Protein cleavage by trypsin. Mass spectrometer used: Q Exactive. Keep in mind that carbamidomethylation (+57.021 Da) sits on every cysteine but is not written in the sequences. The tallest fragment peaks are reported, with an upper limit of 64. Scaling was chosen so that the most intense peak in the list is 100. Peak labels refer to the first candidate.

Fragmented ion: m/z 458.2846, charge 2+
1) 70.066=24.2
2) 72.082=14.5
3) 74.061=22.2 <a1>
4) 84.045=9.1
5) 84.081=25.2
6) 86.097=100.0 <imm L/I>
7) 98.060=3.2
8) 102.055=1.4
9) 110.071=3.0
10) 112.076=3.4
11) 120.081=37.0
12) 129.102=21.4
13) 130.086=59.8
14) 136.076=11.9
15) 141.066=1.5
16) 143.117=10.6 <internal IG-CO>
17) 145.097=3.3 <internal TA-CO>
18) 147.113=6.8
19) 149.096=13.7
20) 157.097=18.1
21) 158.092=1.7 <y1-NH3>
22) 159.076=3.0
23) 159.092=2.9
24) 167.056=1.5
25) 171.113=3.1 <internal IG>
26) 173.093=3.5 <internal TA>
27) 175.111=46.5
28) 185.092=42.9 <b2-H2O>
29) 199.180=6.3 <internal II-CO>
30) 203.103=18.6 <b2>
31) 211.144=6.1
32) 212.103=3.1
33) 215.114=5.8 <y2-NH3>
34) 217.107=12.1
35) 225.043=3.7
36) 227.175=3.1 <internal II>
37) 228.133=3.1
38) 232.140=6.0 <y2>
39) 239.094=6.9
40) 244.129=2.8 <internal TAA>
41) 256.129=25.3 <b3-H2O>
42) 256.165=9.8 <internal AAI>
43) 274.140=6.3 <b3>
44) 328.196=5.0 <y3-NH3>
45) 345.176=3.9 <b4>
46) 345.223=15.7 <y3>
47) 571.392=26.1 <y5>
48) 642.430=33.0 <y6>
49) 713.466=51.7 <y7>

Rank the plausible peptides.
TTAAIIIGR (confidence 0.99)

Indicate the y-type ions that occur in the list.
y2, y3, y5, y6 and y7.

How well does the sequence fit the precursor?
-0.3 ppm, based on a calculated m/z of 458.2847.